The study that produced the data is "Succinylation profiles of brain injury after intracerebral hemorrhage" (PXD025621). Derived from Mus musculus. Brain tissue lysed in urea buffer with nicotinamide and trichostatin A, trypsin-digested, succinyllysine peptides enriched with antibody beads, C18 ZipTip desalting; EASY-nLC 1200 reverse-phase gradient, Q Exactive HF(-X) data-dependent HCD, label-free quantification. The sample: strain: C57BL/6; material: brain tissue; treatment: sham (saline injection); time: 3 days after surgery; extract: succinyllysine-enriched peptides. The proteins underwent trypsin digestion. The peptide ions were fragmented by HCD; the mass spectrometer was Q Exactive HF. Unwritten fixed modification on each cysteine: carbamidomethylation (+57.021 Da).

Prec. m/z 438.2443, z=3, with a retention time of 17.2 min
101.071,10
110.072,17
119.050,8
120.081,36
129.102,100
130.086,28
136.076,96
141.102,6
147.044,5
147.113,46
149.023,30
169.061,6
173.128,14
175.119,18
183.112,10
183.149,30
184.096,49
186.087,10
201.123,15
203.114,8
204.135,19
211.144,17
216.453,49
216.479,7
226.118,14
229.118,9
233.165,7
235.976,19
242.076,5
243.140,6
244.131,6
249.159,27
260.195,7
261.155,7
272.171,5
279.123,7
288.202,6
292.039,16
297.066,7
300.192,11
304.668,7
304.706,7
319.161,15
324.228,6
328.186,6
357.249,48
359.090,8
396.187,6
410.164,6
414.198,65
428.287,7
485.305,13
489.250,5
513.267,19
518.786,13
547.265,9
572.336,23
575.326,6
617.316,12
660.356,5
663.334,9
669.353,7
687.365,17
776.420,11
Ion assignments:
| m/z | ion |
|---|---|
| 147.11 | y1 +K |
| 260.20 | y2 +I |
| 357.25 | y3 +P |
| 428.29 | y4 +A |
| 485.31 | y5 +G |
| 572.34 | y6 +S |
| 687.37 | y7 +D |
| 186.09 | b2 +GQ |
| 414.20 | b3 +K(+100.02) |
| 513.27 | b4 +V |
| 129.10 | y1-H2O |
| 130.09 | y1-NH3 |
| 669.35 | y7-H2O |
| 169.06 | b2-NH3 |
| 396.19 | b3-H2O |
| 226.12 | GAP internal |
| 328.19 | VLD internal |
| 101.07 | Q immonium |
Possible sequences: {"GQK(+100.02)VLDSGAPIK": 0.90}
Modifications: succinylation on K3
Mass error: +5.8 ppm
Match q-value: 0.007
Taxon: Mus musculus
Order not shown by the fragments: G1-Q2